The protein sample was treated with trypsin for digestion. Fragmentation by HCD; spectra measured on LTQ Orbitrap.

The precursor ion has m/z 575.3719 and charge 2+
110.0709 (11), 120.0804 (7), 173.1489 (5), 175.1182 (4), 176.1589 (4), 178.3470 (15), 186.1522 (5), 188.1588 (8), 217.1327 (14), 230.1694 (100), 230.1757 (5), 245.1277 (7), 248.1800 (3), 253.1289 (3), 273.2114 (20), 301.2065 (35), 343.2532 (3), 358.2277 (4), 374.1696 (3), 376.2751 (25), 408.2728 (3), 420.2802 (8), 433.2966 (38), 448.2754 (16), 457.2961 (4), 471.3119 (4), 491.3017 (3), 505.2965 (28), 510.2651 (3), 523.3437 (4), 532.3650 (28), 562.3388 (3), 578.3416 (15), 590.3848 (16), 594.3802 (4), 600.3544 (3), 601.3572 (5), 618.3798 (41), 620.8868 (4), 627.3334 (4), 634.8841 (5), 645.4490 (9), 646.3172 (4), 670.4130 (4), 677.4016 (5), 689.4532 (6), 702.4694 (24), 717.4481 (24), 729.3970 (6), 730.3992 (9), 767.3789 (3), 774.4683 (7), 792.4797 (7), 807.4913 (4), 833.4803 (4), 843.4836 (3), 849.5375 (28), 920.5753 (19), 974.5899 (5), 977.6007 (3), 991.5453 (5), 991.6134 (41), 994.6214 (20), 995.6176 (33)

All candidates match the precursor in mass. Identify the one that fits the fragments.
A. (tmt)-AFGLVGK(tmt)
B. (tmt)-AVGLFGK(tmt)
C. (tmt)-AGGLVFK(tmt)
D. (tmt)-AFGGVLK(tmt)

A: (tmt)-AFGLVGK(tmt). Per candidate, the matched b and y ions number 12 for A, 7 for B, 6 for C and 8 for D.

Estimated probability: 99%
Peak assignments: 120.0804 -> immonium F; 230.1694 -> tag ion; 273.2114 -> a1+; 301.2065 -> b1+; 376.2751 -> y1+; 420.2802 -> a2+; 433.2966 -> y2+; 448.2754 -> b2+; 505.2965 -> b3+; 532.3650 -> y3+; 590.3848 -> a4+; 618.3798 -> b4+; 645.4490 -> y4+; 689.4532 -> a5+; 702.4694 -> y5+; 717.4481 -> b5+; 774.4683 -> b6+; 849.5375 -> y6+